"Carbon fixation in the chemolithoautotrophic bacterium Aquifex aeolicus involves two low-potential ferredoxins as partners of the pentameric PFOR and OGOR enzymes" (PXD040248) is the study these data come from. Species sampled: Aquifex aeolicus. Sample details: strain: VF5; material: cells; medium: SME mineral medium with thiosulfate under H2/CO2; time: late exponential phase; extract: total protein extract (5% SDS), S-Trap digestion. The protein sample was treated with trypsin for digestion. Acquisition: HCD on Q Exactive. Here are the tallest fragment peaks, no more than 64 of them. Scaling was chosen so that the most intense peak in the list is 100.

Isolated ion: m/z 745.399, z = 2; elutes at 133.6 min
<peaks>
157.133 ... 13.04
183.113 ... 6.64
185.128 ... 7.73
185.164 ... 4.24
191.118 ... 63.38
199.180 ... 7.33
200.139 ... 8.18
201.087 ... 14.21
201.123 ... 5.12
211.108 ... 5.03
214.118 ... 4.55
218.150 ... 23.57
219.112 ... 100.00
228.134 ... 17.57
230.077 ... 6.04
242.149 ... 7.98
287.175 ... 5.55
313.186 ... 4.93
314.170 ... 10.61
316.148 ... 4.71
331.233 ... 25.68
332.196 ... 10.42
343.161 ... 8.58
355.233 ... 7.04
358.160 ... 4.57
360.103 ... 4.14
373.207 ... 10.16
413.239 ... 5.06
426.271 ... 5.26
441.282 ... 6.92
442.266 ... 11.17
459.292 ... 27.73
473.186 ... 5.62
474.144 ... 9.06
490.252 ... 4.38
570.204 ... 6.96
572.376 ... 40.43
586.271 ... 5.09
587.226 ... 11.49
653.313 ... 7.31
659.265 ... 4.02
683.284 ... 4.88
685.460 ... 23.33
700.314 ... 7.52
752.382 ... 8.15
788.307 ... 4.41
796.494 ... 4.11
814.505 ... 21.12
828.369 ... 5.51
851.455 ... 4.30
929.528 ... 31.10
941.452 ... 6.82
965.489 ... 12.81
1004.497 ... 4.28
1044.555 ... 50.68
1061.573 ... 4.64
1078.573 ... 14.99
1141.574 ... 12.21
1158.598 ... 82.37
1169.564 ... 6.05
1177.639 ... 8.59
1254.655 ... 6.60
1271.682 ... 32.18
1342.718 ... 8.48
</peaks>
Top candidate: FALNDDEILQLAK
How sure: confident
Formula: C67H108N16O22
Cleavages seen: 11 of 12
Fragment ions:
219.112,b(2)
1158.598,y(10)
191.118,a(2)
1044.555,y(9)
572.376,y(5)
1271.682,y(11)
929.528,y(8)
459.292,y(4)
331.233,y(3)
218.150,y(2)
685.460,y(6)
814.505,y(7)
228.134,internal-LN
157.133,internal-AL-CO
442.266,y(4)-NH3
332.196,b(3)
474.144,internal-NDDE
343.161,internal-LND
1342.718,y(12)
200.139,y(2)-H2O
242.149,internal-LQ
185.128,internal-AL
355.233,internal-ILQ
441.282,y(4)-H2O
230.077,internal-ND
473.186,internal-DDEI
426.271,internal-LQLA
201.123,y(2)-NH3
313.186,internal-QLA
358.160,internal-DEI
788.307,b(7)-NH3
360.103,internal-DDE
796.494,y(7)-H2O
659.265,b(6)-NH3
Likely also present: EAIVINVVYDIDK (2+), giving b(2) 201.087, b(3) 314.170, b(4) 413.239, y(4) 490.252, y(5) 653.313, y(6) 752.382, y(7) 851.455, y(8) 965.489, y(9) 1078.573, y(10) 1177.639